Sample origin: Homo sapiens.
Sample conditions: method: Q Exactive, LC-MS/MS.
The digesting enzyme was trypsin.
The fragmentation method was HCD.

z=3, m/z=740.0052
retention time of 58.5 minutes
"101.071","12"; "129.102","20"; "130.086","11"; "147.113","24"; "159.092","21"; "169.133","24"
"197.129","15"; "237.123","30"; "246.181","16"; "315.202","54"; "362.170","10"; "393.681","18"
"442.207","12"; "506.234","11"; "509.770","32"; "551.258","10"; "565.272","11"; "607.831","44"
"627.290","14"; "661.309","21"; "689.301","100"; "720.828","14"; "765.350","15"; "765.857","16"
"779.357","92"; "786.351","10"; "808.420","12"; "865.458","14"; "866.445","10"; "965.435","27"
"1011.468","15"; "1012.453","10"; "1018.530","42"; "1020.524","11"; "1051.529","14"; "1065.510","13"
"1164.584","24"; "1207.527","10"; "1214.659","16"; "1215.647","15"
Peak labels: 147.11 = y1; 779.36 = y6; 965.44 = y7; 1207.53 = y9; 765.35 = y12^2; 689.30 = b6; 786.35 = b7; 393.68 = b7^2; 442.21 = b8^2; 1011.47 = b9; 506.23 = b9^2; 627.29 = b11^2; 129.10 = y1-18; 130.09 = y1-17; 661.31 = a6; 565.27 = int PPQNQ; 101.07 = imm(Q); 159.09 = imm(W); 765.86 = y12^2+i
Suggested sequence: SQDRMAPPQNQWPNYEEK, probability 90%
PTMs: none | Calculated monoisotopic mass: 2216.9909 Da | Precursor error: +1.3 ppm | Cleavages seen: 7 of 17 | From protein: Afadin (AFDN, P55196) | Location: 1238-1255 | Species: Homo sapiens | Order not fixed by the main ion series: S1-A6, N10-Q11, P13-E17